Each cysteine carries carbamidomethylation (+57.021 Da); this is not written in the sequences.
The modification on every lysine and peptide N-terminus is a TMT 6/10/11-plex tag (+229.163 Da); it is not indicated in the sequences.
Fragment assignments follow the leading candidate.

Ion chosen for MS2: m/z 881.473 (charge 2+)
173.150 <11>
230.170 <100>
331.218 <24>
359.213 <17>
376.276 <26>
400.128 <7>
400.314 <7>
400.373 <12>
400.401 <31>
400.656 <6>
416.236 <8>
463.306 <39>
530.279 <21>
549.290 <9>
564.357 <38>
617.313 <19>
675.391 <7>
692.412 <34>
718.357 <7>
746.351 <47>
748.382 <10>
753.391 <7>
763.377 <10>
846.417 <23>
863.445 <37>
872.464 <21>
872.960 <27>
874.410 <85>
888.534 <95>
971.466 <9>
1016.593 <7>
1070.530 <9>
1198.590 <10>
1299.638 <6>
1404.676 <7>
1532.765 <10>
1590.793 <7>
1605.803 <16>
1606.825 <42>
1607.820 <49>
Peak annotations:
ion	m/z
intact tag	230.170
a1	331.218
b1	359.213
y1	376.276
b2	416.236
y2	463.306
b3	530.279
y3	564.357
b4	617.313
y4-NH3	675.391
y4	692.412
a5	718.357
b5	746.351
a6	846.417
parent-H2O(2+)	872.464
parent-NH3(2+)	872.960
b6	874.410
y6	888.534
b7	971.466
y7	1016.593
b8	1070.530
b9	1198.590
b10	1299.638
Possible peptides:
- EGNSEQPVQTSK 99%
Chemical formula: C68[13C]8H126N18[15N]2O27
Calculated monoisotopic mass: 1760.9310 Da
Taxon: Rattus norvegicus
Precursor neutral mass: 1760.931 Da
Order not shown by the fragments: none

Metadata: The sample is from Rattus norvegicus. For digestion, trypsin was used. Measured on Q Exactive (HCD).